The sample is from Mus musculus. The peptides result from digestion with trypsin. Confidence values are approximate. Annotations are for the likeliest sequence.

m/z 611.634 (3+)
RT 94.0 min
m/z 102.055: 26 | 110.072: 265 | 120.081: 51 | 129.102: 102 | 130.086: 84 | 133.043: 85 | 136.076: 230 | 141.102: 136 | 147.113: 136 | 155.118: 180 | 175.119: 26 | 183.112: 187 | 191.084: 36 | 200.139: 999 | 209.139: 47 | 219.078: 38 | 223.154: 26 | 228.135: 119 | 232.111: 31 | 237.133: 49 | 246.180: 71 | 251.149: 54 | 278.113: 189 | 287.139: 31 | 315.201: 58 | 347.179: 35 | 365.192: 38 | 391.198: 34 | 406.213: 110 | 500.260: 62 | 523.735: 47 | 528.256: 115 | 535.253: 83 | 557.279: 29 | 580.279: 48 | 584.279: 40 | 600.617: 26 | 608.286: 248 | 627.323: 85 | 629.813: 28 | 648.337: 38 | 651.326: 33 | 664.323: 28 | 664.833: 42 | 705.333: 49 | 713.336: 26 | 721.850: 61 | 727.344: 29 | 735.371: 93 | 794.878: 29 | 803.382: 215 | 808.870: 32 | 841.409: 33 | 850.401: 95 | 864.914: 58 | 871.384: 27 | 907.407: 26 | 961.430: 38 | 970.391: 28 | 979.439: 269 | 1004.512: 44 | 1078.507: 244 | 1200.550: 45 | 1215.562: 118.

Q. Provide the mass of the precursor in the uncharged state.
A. From (m/z − 1.00728) × 3 we get 1831.880 Da.

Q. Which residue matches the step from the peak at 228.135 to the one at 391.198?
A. For a gap of 163.063, the match is tyrosine (Y), with residue mass 163.063.

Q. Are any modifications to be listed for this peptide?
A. Yes, modified as follows: carbamidomethylation on C13.

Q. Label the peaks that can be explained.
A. 200.139 -> a2, 979.439 -> y8, 110.072 -> Imm-H, 608.286 -> y10^2, 1078.507 -> y9, 136.076 -> Imm-Y, 803.382 -> y13^2, 278.113 -> int. YN, 147.113 -> y1, 228.135 -> b2, 1215.562 -> y10, 528.256 -> int. YNIH, 406.213 -> y3, 129.102 -> y1-18, 850.401 -> y7, 735.371 -> y6, 133.043 -> Imm-C(cam), 130.086 -> y1-17, 535.253 -> y4, 246.180 -> y2, 721.850 -> y12^2, 251.149 -> int. IH, 237.133 -> int. HV, 705.333 -> b12-18^2, 209.139 -> int. HV-28, 664.833 -> y11^2, 584.279 -> b10-18^2, 961.430 -> y8-18, 648.337 -> y5, 365.192 -> int. NIH, 391.198 -> b3, 713.336 -> y12-17^2, 102.055 -> Imm-E, 223.154 -> int. IH-28

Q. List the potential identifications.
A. NIYNIHVEDSLEC[Carbamidomethyl]VK (99%)

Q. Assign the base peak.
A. The signal at m/z 200.139 is annotated a2: the first 2 residues (NI), charge 1+, minus CO.